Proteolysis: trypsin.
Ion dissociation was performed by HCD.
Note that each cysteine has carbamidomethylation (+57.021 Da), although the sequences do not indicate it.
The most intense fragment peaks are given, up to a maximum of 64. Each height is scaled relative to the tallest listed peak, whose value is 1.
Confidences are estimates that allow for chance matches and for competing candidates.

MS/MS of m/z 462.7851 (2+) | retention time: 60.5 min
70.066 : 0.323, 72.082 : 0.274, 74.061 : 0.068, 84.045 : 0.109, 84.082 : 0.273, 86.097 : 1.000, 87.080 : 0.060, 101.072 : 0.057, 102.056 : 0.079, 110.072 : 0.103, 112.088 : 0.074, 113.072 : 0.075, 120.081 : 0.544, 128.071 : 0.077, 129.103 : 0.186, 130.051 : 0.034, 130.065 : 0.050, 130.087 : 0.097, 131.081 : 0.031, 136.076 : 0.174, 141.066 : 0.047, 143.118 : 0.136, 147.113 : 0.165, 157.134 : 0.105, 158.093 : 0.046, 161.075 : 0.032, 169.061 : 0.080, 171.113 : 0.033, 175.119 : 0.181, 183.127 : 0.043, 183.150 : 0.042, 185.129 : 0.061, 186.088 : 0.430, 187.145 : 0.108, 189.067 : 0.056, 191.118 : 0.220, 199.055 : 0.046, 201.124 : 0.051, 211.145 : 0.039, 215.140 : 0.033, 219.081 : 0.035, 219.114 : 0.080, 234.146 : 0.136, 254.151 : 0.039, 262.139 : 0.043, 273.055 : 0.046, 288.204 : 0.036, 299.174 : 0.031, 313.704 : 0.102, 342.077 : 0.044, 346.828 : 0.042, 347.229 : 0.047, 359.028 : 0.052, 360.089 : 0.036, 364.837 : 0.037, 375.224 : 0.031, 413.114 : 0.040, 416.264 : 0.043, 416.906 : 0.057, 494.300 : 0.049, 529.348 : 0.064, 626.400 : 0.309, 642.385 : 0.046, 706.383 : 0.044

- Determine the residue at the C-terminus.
  R = arginine.

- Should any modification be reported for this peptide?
  No, there is none to report.

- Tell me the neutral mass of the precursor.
  923.556 Da, from (m/z − 1.00728) × 2.

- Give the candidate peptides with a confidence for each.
  ANLPLLQR - confident, 98%

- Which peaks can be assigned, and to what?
  y1 (175.119), y3 (416.264), y4 (529.348), y5 (626.400), y5^2+ (313.704), b2 (186.088), b3 (299.174), b2-NH3 (169.061), a2 (158.093), imm(P) (70.066), imm(Q-NH3) (84.045), imm(L/I) (86.097), imm(Q) (101.072), imm(R-NH3) (112.088)

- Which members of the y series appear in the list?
  y1, y3, y4 and y5.

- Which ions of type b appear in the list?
  b2 and b3.

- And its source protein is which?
  Protein CBFA2T3 (CBFA2T3, O75081), residues 238 to 245; it is shared, with other genes numbering 2.

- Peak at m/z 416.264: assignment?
  The peak at m/z 416.264 is assigned to y3, which represents the last 3 residues (LQR), charge 1+.